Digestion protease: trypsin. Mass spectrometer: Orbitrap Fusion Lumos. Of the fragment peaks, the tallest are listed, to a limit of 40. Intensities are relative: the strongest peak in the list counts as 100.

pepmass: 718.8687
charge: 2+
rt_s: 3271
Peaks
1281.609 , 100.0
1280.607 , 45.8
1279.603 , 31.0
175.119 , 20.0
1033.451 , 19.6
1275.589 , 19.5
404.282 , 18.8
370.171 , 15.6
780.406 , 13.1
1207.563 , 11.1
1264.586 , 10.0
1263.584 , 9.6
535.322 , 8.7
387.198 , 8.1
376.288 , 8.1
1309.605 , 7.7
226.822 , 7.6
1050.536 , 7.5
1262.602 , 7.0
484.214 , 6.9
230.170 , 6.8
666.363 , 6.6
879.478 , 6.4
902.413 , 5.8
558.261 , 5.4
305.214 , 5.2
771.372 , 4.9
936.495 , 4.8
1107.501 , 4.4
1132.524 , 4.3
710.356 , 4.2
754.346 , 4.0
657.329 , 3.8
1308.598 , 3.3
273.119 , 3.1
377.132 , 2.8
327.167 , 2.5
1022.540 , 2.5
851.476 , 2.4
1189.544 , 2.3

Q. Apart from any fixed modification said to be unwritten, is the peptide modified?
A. Yes, it has a TMTpro tag on the N-terminus.

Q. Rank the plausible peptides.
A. (+304.21)-VMMNVGNPDR (confidence 0.99)

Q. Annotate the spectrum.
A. 175.12 (y1), 273.12 (y2-NH3), 305.21 (tag ion), 370.17 (y3-NH3), 376.29 (a1), 377.13 (internal MMN), 387.20 (y3), 404.28 (b1), 484.21 (y4-NH3), 535.32 (b2), 558.26 (y5), 657.33 (y6), 666.36 (b3), 710.36 (p-NH3(2+)), 754.35 (y7-NH3), 771.37 (y7), 780.41 (b4), 851.48 (a5), 879.48 (b5), 902.41 (y8), 936.50 (b6), 1022.54 (a7), 1033.45 (y9), 1050.54 (b7)